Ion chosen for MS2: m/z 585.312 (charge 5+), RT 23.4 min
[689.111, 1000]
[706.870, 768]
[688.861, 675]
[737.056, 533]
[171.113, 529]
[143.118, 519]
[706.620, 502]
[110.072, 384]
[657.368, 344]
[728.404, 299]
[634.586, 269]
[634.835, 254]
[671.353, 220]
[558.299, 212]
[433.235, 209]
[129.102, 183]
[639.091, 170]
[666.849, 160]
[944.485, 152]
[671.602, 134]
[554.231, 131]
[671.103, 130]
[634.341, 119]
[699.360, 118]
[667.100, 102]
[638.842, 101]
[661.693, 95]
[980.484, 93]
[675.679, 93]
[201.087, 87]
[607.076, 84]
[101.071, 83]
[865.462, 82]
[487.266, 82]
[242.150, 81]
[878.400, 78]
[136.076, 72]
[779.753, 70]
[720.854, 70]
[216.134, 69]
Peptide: VAAEQSKPEGPQGARPGGVAVAHAVASQPR
Reliability: fairly confident, 90%
Next best: n/a
Molecular formula: C124H204N42O40
Theoretical neutral mass: 2921.5220 Da
Backbone bonds with an ion: 11 of 29
Source protein: 2OG-Fe(II) oxygenase family protein (BN1205_084230, V4ZFB1)
Protein's organism: Toxoplasma gondii
Observed mass: 2921.524 Da
Order taken from the database: V1-A2, E4-S6, P8-E9, G10-A20, V21-A22, S27-R30
Fragment annotation: imm(Q) (101.071), imm(H) (110.072), a2 (143.118), b2 (171.113), b3 (242.150), y8^2+ (433.235), y4 (487.266), y5 (558.299), y6 (657.368), y21^3+ (661.693), y7 (728.404), y23^3+ (737.056), y24^3+ (779.753), y8 (865.462), b20^2+ (944.485)

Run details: Organism of origin: Toxoplasma gondii RH. The protease here was trypsin. Analysis was carried out on Q Exactive.